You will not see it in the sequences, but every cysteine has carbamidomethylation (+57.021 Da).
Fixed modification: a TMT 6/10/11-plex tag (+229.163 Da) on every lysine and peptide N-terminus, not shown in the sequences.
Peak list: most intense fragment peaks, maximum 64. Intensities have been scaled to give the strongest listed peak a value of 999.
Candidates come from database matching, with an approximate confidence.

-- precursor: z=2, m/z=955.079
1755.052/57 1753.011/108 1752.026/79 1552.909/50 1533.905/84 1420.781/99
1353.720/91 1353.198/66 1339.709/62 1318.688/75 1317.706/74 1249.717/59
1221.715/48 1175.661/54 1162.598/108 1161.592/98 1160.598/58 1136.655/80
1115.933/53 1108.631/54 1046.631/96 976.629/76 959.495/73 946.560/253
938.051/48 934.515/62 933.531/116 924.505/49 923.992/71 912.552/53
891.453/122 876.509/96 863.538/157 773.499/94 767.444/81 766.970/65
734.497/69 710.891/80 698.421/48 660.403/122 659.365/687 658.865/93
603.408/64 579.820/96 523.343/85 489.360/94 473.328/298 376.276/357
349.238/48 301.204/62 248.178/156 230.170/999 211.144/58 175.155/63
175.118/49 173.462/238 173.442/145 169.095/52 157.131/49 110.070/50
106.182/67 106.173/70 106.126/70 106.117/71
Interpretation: FKELCIGNLK, low; or FKELCLGNLK, very low
Mass alone cannot separate the I and L versions.
Precursor neutral mass: 1908.143 Da
Identified fragments under the best match:
ion	m/z
intact tag	230.17
a1+	349.24
y1+	376.28
y2+	489.36
y8-NH3++	579.82
y3+	603.41
b8++	710.89
b2+	734.50
y9++	766.97
b9++	767.44
y5+	773.50
b3+	863.54
y6+	933.53
precursor-NH3++	946.56
b4+	976.63
y7+	1046.63
b5+	1136.66
y8+	1175.66
b6+	1249.72
b8+	1420.78
b9+	1533.91

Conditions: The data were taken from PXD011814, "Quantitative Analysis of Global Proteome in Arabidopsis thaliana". Sample origin: Arabidopsis thaliana. Quantitative proteomics of Arabidopsis thaliana seedlings comparing the gr1 mutant with wild type. Samples were TMT 6-plex labelled, pooled and fractionated by high pH reverse-phase HPLC, so each run is one fraction of the mixed sample. Sample details: material: seedling. Digestion protease: trypsin. The instrument was Q Exactive, and the fragmentation method was HCD.